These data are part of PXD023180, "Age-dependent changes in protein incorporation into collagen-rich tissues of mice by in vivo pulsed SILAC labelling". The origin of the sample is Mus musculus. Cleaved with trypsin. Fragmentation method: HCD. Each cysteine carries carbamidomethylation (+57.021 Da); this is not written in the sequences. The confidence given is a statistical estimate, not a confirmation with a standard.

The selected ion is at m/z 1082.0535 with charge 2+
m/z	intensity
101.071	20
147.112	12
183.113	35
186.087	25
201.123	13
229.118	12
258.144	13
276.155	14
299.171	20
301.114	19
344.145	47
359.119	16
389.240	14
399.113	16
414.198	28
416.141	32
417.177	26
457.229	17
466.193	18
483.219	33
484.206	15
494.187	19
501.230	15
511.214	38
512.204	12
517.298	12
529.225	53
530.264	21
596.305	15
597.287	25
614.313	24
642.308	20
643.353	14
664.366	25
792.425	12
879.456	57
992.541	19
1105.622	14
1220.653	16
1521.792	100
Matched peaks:
147.112,y1
276.155,y2
389.240,y3
517.298,y4
664.366,y5
792.425,y6
879.456,y7
992.541,y8
1105.622,y9
1220.653,y10
1521.792,y13
299.171,b3
414.198,b4
529.225,b5
642.308,b6
258.144,y2-H2O
511.214,b5-H2O
512.204,b5-NH3
501.230,a5
614.313,a6
183.113,internal-IS-H2O
186.087,internal-GQ
201.123,internal-IS
229.118,internal-DL
301.114,internal-GQD
344.145,internal-DDL
359.119,internal-QDD
416.141,internal-GQDD
417.177,internal-PGFD
530.264,internal-PGFDL
101.071,imm(Q)
Leading candidate: IGQDDLPGFDLISQFQIEK
ID confidence: 0.99
Mods: none
Monoisotopic mass: 2162.0895 Da
Share of listed intensity explained: 82%
Protein match: Collagen alpha-1(IX) chain (Col9a1, Q05722)
Protein positions: 49-67
Protein's organism: Mus musculus
Precursor neutral mass: 2162.092 Da